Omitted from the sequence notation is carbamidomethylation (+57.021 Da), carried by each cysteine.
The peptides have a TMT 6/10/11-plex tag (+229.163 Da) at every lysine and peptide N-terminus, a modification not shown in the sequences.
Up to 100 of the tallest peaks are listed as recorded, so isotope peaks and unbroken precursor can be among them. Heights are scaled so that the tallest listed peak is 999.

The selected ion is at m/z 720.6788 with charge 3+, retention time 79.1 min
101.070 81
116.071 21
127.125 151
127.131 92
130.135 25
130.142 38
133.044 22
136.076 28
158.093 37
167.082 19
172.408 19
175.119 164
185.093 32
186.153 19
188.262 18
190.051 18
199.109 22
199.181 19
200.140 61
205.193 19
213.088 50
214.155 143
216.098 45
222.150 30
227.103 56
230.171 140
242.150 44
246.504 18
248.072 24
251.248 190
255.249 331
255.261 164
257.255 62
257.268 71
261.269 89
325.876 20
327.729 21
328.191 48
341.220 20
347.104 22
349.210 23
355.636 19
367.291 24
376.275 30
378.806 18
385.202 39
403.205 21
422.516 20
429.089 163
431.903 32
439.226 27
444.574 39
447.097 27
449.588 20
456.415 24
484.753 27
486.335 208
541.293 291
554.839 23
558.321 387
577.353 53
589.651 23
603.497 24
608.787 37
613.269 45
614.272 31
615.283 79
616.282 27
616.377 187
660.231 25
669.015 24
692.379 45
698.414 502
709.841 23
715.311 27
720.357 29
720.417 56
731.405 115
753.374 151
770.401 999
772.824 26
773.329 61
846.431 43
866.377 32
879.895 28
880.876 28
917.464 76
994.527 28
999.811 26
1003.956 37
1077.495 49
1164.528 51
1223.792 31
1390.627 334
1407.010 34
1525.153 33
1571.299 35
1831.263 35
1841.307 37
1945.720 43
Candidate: GRDPDPESCADDSQLLR
Est. probability: 0.99
Mods: only the fixed ones; Molecular formula: C84[13C]4H143N26[15N]O34S; Calculated mass: 2159.0116 Da; Error: +1.4 ppm; Bond coverage: 11 of 16; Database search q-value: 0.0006; Observed mass: 2159.015 Da
Fragment assignments:
ion	m/z
b5	770.401
b3	558.321
y12	1390.627
b3-NH3	541.293
y5	616.377
y1	175.119
b5-NH3	753.374
reporter ion	127.125
internal QL-CO	214.155
intact tag	230.171
y6	731.405
reporter ion	127.131
immonium Q	101.070
y8	917.464
internal PE	227.103
y10	1164.528
internal DP	213.088
y9	1077.495
b4^2+	328.191
internal SQ	216.098
b9-H2O^2+	613.269
internal QL	242.150
y7	846.431
reporter ion	130.142
y1-NH3	158.093
internal DP-CO	185.093
b2^2+	222.150
b11^2+	715.311
b12^2+	772.824
reporter ion	130.135
internal PESCAD	660.231
internal SC	248.072
immonium C(cam)	133.044
internal PE-CO	199.109
internal CAD	347.104

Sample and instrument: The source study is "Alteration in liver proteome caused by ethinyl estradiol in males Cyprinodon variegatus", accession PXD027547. The specimen is from Cyprinodon variegatus. Sample conditions: run type: fraction series; material: liver; sex: male; TMT mix: 5 ethinyl estradiol 100 ng/L pools and 5 solvent control (DMSO) pools; time: 7 days exposure. The digesting enzyme was trypsin. The instrument used was LTQ Orbitrap Elite.